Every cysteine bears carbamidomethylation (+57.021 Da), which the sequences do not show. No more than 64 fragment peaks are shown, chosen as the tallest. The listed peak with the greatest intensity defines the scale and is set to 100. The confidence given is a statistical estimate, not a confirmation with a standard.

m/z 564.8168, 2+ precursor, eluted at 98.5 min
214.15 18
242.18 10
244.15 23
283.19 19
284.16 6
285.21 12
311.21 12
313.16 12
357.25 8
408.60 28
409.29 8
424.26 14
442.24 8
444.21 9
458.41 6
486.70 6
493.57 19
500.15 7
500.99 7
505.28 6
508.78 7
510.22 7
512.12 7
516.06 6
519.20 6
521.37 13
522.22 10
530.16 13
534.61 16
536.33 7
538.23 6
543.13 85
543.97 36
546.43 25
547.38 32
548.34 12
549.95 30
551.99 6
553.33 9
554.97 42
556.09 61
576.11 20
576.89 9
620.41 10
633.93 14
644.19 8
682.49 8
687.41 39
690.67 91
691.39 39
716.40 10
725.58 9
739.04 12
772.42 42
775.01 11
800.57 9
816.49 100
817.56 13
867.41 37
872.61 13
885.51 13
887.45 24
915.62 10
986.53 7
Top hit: (+43.01)-VVSIDQSLPK (85%)
Elemental formula: C49H85N13O17
Theoretical neutral mass: 1127.6186 Da
Cleavages seen: 7 of 9
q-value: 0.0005
Species: Bacillus subtilis
Neutral mass: 1127.619 Da
Peaks accounted for:
* 556.09 = precursor-H2O++
* 772.42 = b7
* 687.41 = y6
* 867.41 = b8-H2O
* 887.45 = y8
* 244.15 = y2
* 214.15 = a2
* 424.26 = b4-H2O
* 885.51 = b8
* 311.21 = b3-H2O
* 242.18 = b2
* 800.57 = y7
* 444.21 = y4
* 442.24 = b4
* 357.25 = y3
* 986.53 = y9

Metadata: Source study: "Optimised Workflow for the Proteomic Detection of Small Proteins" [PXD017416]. The biological source of the sample is Bacillus subtilis subsp. subtilis str. 168. Sample details: strain: 168 trp+; material: cells; extract: Lys-C digest; method: LTQ Orbitrap Elite, CID. Fragmentation: CID. Fragments were measured at unit resolution, so match them within 0.5 m/z.